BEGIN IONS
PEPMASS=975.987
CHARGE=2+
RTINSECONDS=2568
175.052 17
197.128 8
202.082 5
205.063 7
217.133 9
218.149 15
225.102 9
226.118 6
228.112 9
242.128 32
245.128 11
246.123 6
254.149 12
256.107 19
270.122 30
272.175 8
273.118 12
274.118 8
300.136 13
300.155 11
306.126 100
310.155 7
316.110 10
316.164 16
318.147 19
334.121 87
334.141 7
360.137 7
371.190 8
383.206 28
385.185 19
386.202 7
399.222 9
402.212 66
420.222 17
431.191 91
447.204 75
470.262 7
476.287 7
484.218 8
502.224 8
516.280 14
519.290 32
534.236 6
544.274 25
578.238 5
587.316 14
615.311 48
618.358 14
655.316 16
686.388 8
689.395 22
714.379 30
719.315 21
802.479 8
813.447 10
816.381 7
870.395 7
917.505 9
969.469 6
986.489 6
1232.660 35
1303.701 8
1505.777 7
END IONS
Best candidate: M[+15.9949]WISNAPFADIAVVW[+15.9949]AK
Match confidence: 70%
Next best: MW[+15.9949]ISNAPFADIAVVW[+15.9949]AK 20%
Protein: glutaryl-CoA dehydrogenase (ETF) (Fjoh_1290, A5FKE5)
Species: Flavobacterium johnsoniae
Observed mass: 1949.959 Da
Assigned peaks under the best match:
  306.13 a2
  431.19 internal PFAD
  334.12 b2
  447.20 b3
  402.21 y3-H2O
  615.31 internal PFADIA
  1232.66 y11
  519.29 y4
  270.12 b2-CH4SO
  383.21 b3-CH4SO
  544.27 internal PFADI
  689.40 y6
  719.32 b6
  420.22 y3
  316.16 internal APF
  655.32 b6-CH4SO
  218.15 y2
  618.36 y5
  273.12 internal SNA
  300.16 internal ADI
  316.11 b2-H2O
  399.22 internal DIAV
  917.51 y8
  1303.70 y12
  802.48 y7
  371.19 internal ADIA
  334.14 internal FAD
  386.20 internal ISNA
  534.24 b4

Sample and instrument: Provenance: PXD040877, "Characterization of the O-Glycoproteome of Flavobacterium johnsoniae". The sample under study is from Flavobacterium johnsoniae UW101. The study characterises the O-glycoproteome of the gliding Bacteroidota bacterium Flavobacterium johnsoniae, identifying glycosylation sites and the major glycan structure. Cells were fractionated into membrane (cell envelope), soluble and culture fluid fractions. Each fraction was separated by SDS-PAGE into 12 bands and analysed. Sample details: strain: UW101; material: soluble fraction; extract: SDS-PAGE gel bands, trypsin digest. Proteins were cut into peptides with trypsin. Acquisition was done on Orbitrap Fusion Lumos.